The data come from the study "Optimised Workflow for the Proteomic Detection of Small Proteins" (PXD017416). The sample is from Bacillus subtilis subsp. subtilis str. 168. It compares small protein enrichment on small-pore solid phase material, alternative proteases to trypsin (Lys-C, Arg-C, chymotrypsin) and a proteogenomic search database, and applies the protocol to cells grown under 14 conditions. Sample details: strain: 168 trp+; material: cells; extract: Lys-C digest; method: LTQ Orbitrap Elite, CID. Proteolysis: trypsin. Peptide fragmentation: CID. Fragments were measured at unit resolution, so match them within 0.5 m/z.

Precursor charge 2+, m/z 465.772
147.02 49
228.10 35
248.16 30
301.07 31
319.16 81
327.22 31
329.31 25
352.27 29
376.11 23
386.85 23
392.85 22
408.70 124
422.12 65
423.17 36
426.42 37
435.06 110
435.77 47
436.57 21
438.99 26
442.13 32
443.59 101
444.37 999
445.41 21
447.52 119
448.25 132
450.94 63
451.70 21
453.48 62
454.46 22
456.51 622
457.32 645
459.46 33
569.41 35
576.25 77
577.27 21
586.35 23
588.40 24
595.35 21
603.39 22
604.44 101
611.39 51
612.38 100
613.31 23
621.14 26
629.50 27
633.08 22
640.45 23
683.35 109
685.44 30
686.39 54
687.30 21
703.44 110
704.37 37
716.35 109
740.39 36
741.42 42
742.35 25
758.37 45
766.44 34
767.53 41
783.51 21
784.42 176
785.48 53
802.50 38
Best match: [Carbamyl]-ALVREATK [0.90]
Modified residues: carbamylation on the N-terminus
Intensity explained: 38%
Bond coverage: 7 of 7
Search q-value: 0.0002
Observed mass: 929.529 Da
Residues whose order the peaks leave open: none
Peaks accounted for:
147.02 49 y1
228.10 35 b2
248.16 30 y2
301.07 31 ?
319.16 81 y3
327.22 31 b3
329.31 25 ?
352.27 29 ?
376.11 23 ?
386.85 23 ?
392.85 22 ?
408.70 124 y7++
422.12 65 ?
423.17 36 ?
426.42 37 ?
435.06 110 ?
435.77 47 ?
436.57 21 ?
438.99 26 ?
442.13 32 ?
443.59 101 ?
444.37 999 ?
445.41 21 ?
447.52 119 ?
448.25 132 y4
450.94 63 ?
451.70 21 ?
453.48 62 ?
454.46 22 ?
456.51 622 precursor-H2O++
457.32 645 ?
459.46 33 ?
569.41 35 ?
576.25 77 ?
577.27 21 ?
586.35 23 y5-H2O
588.40 24 ?
595.35 21 b5-NH3
603.39 22 ?
604.44 101 y5
611.39 51 ?
612.38 100 b5
613.31 23 b5 isotope
621.14 26 ?
629.50 27 ?
633.08 22 ?
640.45 23 ?
683.35 109 b6
685.44 30 y6-H2O
686.39 54 y6-NH3
687.30 21 y6-NH3 isotope
703.44 110 y6
704.37 37 y6 isotope
716.35 109 ?
740.39 36 ?
741.42 42 ?
742.35 25 ?
758.37 45 ?
766.44 34 b7-H2O
767.53 41 ?
783.51 21 ?
784.42 176 b7
785.48 53 b7 isotope
802.50 38 ?